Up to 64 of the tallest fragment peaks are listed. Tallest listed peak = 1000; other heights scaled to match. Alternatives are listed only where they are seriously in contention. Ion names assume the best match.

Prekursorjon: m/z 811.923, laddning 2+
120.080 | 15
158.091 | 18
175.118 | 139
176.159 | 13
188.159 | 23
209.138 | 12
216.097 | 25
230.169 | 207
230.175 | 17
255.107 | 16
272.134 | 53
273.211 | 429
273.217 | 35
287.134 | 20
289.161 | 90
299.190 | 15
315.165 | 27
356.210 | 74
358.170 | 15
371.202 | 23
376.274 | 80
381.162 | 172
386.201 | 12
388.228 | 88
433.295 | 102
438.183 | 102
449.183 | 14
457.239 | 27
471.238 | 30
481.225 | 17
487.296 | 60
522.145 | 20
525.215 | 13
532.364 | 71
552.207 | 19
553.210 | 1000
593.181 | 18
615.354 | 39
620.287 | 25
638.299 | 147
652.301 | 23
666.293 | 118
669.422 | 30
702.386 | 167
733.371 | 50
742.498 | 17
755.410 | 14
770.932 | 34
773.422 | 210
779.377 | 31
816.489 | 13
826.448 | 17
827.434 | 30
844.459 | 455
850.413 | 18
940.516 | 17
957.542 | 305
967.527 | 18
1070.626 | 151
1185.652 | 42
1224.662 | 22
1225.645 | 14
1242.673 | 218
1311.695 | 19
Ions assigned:
* 175.118 = y1 +R
* 289.161 = y2 +N
* 388.228 = y3 +V
* 487.296 = y4 +V
* 615.354 = y5 +Q
* 702.386 = y6 +S
* 773.422 = y7 +A
* 844.459 = y8 +A
* 957.542 = y9 +L
* 1070.626 = y10 +L
* 1185.652 = y11 +D
* 1242.673 = y12 +G
* 381.162 = b1 +[TMT6plex]-C[Trioxidation]
* 438.183 = b2 +G
* 553.210 = b3 +D
* 666.293 = b4 +L
* 779.377 = b5 +L
* 850.413 = b6 +A
* 158.091 = y1-NH3
* 272.134 = y2-NH3
* 371.202 = y3-NH3
* 755.410 = y7-H2O
* 826.448 = y8-H2O
* 827.434 = y8-NH3
* 940.516 = y9-NH3
* 1224.662 = y12-H2O
* 1225.645 = y12-NH3
* 525.215 = a3
* 638.299 = a4
* 216.097 = int(SQ)
* 287.134 = int(ASQ)
* 315.165 = int(SQV)
* 358.170 = int(AASQ)
* 386.201 = int(ASQV)
* 230.169 = whole tag
Candidate: [TMT6plex]-C[Trioxidation]GDLLAASQVVNR
Est. probability: 0.90
Molecular formula: C63[13C]4H116N19[15N]O24S
Calculated monoisotopic mass: 1621.8297 Da
Share of listed intensity explained: 76%
Backbone bonds with an ion: 12 of 12
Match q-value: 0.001
Protein match: Nuclear pore complex protein Nup93 (NUP93, Q8N1F7)
Residues: 328-340

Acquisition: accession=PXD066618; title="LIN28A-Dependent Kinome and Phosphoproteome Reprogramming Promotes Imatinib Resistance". The origin of the sample is Homo sapiens. Recorded for this sample: material: cells; medium: IMDM with GlutaMAX and 10% fetal bovine serum; extract: pSer/pThr phosphopeptides (Ti4+-IMAC). Digested with trypsin. Spectra were recorded on Q Exactive Plus using HCD fragmentation.